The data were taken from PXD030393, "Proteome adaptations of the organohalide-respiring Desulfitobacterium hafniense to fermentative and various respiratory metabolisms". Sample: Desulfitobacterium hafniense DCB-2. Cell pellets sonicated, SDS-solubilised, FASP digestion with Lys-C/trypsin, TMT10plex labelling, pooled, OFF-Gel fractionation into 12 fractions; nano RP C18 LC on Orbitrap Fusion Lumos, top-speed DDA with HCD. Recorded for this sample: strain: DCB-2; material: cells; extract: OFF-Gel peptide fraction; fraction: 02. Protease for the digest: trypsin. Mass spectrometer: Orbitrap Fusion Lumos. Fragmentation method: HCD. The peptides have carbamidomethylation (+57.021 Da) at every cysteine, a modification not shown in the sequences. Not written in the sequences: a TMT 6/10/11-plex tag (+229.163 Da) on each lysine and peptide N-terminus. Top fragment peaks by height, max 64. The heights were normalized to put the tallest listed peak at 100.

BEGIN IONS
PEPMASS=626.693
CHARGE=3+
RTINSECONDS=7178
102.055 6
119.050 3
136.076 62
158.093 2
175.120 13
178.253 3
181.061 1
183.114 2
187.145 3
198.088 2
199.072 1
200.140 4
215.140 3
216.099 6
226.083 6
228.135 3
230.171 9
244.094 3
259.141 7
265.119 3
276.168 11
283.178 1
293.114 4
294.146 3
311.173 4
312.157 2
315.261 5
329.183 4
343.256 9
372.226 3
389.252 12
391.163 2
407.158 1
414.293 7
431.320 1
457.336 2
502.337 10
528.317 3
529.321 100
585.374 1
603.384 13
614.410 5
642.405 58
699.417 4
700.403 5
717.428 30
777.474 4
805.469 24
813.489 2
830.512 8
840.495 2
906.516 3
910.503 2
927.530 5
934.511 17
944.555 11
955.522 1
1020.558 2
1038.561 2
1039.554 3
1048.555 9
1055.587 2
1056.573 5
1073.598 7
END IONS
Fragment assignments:
102.055 → Imm-E
136.076 → Imm-Y
158.093 → y1-NH3
175.120 → y1
187.145 → TL-CO internal
198.088 → NT-H2O internal
200.140 → NL-CO internal
215.140 → TL internal
216.099 → NT internal
226.083 → EN-H2O internal
228.135 → NL internal
230.171 → intact tag
244.094 → EN internal
259.141 → y2-NH3
265.119 → YE-CO internal
276.168 → y2
293.114 → YE internal
311.173 → LNT-H2O internal
315.261 → a1
329.183 → LNT internal
343.256 → b1
372.226 → y3-NH3
389.252 → y3
407.158 → YEN internal
414.293 → b2
502.337 → y4
529.321 → b3
585.374 → y5-H2O
603.384 → y5
614.410 → a4
642.405 → b4
699.417 → y6-H2O
700.403 → y6-NH3
717.428 → y6
777.474 → a5
805.469 → b5
813.489 → y7-NH3
830.512 → y7
906.516 → a6
927.530 → y8-NH3
934.511 → b6
944.555 → y8
1020.558 → a7
1048.555 → b7
1055.587 → y9-H2O
1056.573 → y9-NH3
1073.598 → y9
Suggested sequence: IADIYENLNTLITR - 99%
Chemical formula: C81[13C]4H141N20[15N]O26 | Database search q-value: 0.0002 | Order not fixed by the main ion series: none